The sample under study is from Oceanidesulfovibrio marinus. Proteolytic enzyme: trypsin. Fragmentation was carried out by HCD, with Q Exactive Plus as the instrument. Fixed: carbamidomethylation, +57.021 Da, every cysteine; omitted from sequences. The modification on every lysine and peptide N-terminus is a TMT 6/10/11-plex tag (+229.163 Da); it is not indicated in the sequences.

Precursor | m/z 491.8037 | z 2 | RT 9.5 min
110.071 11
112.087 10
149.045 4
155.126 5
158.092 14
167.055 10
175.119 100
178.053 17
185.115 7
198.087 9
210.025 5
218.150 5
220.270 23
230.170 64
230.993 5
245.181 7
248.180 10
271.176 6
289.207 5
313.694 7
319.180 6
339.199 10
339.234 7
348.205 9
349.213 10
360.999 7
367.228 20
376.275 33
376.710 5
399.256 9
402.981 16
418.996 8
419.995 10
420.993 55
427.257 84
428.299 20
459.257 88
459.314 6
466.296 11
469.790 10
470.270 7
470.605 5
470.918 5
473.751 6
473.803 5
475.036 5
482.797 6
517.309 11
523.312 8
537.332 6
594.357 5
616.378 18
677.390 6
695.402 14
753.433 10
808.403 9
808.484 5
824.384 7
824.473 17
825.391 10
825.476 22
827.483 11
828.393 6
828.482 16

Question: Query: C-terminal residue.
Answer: R = arginine.

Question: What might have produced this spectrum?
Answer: HVAGTIR
Chance of being right: 0.99

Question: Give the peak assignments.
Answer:
| m/z | ion |
|---|---|
| 110.07 | immonium H |
| 112.09 | immonium R-17 |
| 158.09 | y1-17 |
| 175.12 | y1 |
| 230.17 | cleaved tag |
| 271.18 | y2-17 |
| 339.20 | b5-18^2 |
| 339.23 | a1 |
| 348.21 | b5^2 |
| 367.23 | b1 |
| 466.30 | b2 |
| 482.80 | precursor-18^2 |
| 517.31 | y5 |
| 537.33 | b3 |
| 594.36 | b4 |
| 616.38 | y6 |
| 677.39 | b5-18 |
| 695.40 | b5 |
| 808.48 | b6 |

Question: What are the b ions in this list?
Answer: b1, b2, b3, b4, b5 and b6.

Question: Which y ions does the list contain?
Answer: y1, y5 and y6.

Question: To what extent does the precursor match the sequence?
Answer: +0.6 ppm, based on a calculated m/z of 491.8034.